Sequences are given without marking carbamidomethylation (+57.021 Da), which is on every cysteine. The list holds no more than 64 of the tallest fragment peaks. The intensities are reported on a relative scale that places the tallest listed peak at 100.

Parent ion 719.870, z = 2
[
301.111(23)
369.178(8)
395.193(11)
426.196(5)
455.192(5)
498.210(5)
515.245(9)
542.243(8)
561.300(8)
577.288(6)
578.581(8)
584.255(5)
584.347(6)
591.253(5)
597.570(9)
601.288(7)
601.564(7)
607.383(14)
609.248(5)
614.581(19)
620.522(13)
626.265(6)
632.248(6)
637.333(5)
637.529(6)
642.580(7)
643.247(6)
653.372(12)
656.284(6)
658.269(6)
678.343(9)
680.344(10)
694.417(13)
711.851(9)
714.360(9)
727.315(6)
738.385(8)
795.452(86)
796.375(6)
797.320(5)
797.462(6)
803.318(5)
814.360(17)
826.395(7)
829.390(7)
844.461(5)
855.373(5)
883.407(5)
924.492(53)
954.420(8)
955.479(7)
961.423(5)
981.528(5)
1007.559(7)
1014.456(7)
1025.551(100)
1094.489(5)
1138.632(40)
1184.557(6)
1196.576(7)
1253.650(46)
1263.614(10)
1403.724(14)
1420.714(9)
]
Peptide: ANDLTETSISLFK (prob. 0.99)
Formula: C63H103N15O23; Theoretical neutral mass: 1437.7351 Da; Backbone bonds with an ion: 7 of 12; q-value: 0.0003
Interpreted peaks:
y(5): 607.383
y(6): 694.417
y(7): 795.452
y(8): 924.492
y(9): 1025.551
y(10): 1138.632
y(11): 1253.650
b(3): 301.111
b(5): 515.245
y(9)-H2O: 1007.559
y(10)-NH3^2+: 561.300
b(5)-NH3: 498.210
b(7)-H2O: 727.315
b(8)-H2O: 814.360
b(10)-H2O: 1014.456

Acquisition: Protein digestion was performed with trypsin. The instrument used was timsTOF Pro.